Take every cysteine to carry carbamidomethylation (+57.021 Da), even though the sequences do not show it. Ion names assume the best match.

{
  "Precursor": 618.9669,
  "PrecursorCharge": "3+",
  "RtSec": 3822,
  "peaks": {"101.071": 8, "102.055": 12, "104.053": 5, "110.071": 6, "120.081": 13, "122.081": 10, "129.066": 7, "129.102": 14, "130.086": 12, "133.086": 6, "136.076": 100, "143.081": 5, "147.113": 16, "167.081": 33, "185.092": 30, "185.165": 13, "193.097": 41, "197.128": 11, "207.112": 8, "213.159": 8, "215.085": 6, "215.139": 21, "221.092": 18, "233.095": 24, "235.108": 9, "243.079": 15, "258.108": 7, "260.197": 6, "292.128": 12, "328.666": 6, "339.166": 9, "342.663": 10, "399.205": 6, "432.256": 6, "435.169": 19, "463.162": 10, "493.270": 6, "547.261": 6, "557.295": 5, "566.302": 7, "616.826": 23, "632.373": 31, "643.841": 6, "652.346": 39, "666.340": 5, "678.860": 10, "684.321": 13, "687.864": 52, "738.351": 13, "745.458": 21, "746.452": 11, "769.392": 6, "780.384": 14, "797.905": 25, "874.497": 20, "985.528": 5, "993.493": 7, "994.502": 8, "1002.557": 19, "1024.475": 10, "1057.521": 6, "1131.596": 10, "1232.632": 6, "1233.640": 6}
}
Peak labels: 101.071 = Imm-Q, 102.055 = a(1), 104.053 = Imm-M, 129.102 = y(1)-H2O, 130.086 = y(1)-NH3, 136.076 = Imm-Y, 143.081 = int(AA), 147.113 = y(1), 193.097 = int(GY-CO), 207.112 = int(YA-CO), 221.092 = int(GY), 233.095 = a(2), 235.108 = int(YA), 243.079 = b(2)-H2O, 258.108 = int(EQ), 292.128 = int(GYA), 432.256 = y(3), 463.162 = b(4)-H2O, 493.270 = y(8)-NH3²⁺, 557.295 = y(9)-H2O²⁺, 566.302 = y(9)²⁺, 616.826 = y(10)²⁺, 632.373 = y(5), 652.346 = y(11)²⁺, 678.860 = y(12)-H2O²⁺, 687.864 = y(12)²⁺, 745.458 = y(6), 769.392 = y(13)²⁺, 797.905 = y(14)²⁺, 874.497 = y(7), 985.528 = y(8)-NH3, 1002.557 = y(8), 1131.596 = y(9), 1232.632 = y(10), 1233.640 = y(10) isotope
Best candidate: EMGYAATEQEISLREK (0.99)
Chemical formula: C78H127N21O29S | Mass error: -2.2 ppm

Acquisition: The sample was sourced from Homo sapiens. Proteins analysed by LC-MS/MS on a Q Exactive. Conditions of this sample: method: Q Exactive, LC-MS/MS. Digestion of the proteins employed trypsin. Acquired with HCD fragmentation.